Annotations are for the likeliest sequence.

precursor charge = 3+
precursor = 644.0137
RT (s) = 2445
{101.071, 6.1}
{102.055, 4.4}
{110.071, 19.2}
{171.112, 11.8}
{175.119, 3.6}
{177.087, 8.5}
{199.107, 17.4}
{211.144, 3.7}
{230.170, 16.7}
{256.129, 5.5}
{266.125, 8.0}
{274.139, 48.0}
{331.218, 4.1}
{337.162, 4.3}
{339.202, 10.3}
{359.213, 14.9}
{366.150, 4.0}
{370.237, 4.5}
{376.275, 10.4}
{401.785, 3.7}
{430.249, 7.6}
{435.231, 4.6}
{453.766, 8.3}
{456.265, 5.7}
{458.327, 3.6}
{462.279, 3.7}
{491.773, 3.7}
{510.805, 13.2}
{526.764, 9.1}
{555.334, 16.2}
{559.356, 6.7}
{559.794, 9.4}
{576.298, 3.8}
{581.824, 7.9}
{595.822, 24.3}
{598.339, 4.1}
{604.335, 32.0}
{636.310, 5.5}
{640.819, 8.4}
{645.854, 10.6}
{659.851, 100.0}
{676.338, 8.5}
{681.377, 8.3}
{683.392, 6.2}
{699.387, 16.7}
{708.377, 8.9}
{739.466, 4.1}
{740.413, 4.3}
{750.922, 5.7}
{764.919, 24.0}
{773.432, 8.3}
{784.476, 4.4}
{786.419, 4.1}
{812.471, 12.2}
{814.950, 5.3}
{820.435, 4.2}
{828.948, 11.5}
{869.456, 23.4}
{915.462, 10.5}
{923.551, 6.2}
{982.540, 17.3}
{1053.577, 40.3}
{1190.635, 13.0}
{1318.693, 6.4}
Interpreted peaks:
101.07: immonium Q
102.06: immonium E
110.07: immonium H
171.11: int PT-28
177.09: y2
199.11: int PT
211.14: int PL
230.17: cleaved tag
256.13: y3-18
266.13: int HQ
274.14: y3
331.22: a1
337.16: int AHQ
339.20: int QPL
359.21: b1
456.27: b2
555.33: b3
595.82: b9(2+)
659.85: b10(2+)
683.39: b4
708.38: b11(2+)
740.41: b5
764.92: b12(2+)
786.42: y15(2+)
820.44: b13-17(2+)
828.95: b13(2+)
869.46: b6
982.54: b7
1053.58: b8
1190.64: b9
1318.69: b10
Best candidate: [+229.1629]-EPVQGEIAHQPLQPTG
Estimated confidence: high, 99%
Could also be: none in contention
Elemental formula: C82[13C]4H137N22[15N]O27; Precursor mass error: +1.8 ppm; Bond coverage: 14 of 15; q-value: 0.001; Source protein: Histidine-rich calcium-binding protein (Hrc, Q9WVE4); Residues the ladder does not order: T15-G16

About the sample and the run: This one is from Mus musculus. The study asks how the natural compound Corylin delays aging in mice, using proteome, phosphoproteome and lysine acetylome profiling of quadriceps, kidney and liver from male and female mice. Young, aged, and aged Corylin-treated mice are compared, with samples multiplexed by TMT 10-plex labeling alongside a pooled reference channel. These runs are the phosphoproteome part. Conditions of this sample: strain: C57BL/6J; material: quadriceps muscle; extract: TiO2 phosphopeptide enrichment (acetyl-lysine flow-through); sex: female; mixed groups: young, aged, aged + Corylin, pooled reference. Peptides were generated by digestion with trypsin. Instrument used: Orbitrap Fusion Lumos.